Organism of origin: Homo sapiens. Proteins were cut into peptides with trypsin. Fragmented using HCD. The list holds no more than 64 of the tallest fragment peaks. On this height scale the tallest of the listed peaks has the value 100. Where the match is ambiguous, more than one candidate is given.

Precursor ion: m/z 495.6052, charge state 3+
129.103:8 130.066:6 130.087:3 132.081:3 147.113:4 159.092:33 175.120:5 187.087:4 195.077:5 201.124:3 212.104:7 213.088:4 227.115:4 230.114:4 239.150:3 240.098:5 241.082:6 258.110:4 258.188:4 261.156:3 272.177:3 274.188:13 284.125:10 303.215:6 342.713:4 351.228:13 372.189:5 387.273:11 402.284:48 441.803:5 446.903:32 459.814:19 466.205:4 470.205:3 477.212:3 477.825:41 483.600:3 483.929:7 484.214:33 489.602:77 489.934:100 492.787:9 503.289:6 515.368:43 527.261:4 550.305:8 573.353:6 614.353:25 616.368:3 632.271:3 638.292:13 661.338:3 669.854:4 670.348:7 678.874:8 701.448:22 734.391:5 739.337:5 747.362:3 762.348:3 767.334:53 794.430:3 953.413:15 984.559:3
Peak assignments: 129.103 (y1-18) | 130.087 (y1-17) | 147.113 (y1) | 159.092 (imm W) | 230.114 (a2) | 240.098 (b2-18) | 241.082 (b2-17) | 258.110 (b2) | 258.188 (y4(2+)) | 284.125 (int PGE) | 303.215 (y2) | 342.713 (y5-17(2+)) | 351.228 (y5(2+)) | 402.284 (y3) | 470.205 (int PGEW) | 477.212 (b8-17(2+)) | 484.214 (b4-17) | 489.602 (p-18(3+)) | 489.934 (p-17(3+)) | 492.787 (y8(2+)) | 515.368 (y4) | 614.353 (y10(2+)) | 638.292 (b6-17) | 661.338 (b11-17(2+)) | 669.854 (b11(2+)) | 678.874 (y11(2+)) | 701.448 (y5) | 767.334 (b7-17) | 953.413 (b8-17) | 984.559 (y8)
Sequence: QESRPGEWLVRK
Conf.: high, 99%
PTMs: none; Formula: C65H105N21O19; Calculated mass: 1483.7896 Da; Precursor mass error: +2.8 ppm; Cleavages seen: 8 of 11; Protein: Protein HTATIP2 (HTATIP2, Q9BUP3); Position in protein: 175-186; Organism: Homo sapiens; Precursor neutral mass: 1483.794 Da; Residues the ladder does not order: S3-R4, P5-E7